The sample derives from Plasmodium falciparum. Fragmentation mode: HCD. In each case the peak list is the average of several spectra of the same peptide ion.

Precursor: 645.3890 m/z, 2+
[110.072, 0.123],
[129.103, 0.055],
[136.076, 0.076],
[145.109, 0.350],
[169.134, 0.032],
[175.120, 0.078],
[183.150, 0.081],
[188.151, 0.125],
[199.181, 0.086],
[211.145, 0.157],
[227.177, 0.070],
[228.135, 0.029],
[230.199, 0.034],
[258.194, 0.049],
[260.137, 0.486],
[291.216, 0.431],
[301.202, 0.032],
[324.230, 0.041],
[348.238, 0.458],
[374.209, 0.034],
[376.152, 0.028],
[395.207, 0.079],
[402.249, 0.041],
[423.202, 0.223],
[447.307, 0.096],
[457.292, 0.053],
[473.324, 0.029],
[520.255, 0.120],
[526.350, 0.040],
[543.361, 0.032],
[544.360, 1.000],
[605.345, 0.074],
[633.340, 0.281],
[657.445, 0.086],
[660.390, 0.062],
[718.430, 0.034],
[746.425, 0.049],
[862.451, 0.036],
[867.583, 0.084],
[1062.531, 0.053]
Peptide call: [iTRAQ4plex]-DYPLIPVGK[iTRAQ4plex] (99%)
Mods: an iTRAQ 4-plex tag on the N-terminus and an iTRAQ 4-plex tag on K9
Formula: C56[13C]6H100N12[15N]2O15
Calculated monoisotopic mass: 1288.7635 Da
Matched intensity: 83%
Bond coverage: 8 of 8
Fragment annotation:
136.08 → Imm-Y
145.11 → tag ion
183.15 → int. PL-CO
199.18 → int. LI-CO
211.15 → int. PL
227.18 → int. LI
260.14 → b1+
291.22 → y1+
324.23 → int. PLI
348.24 → y2+
374.21 → int. YPL
395.21 → a2+
423.20 → b2+
447.31 → y3+
520.26 → b3+
526.35 → y4-H2O+
544.36 → y4+
605.35 → a4+
633.34 → b4+
657.45 → y5+
718.43 → a5+
746.43 → b5+
867.58 → y7+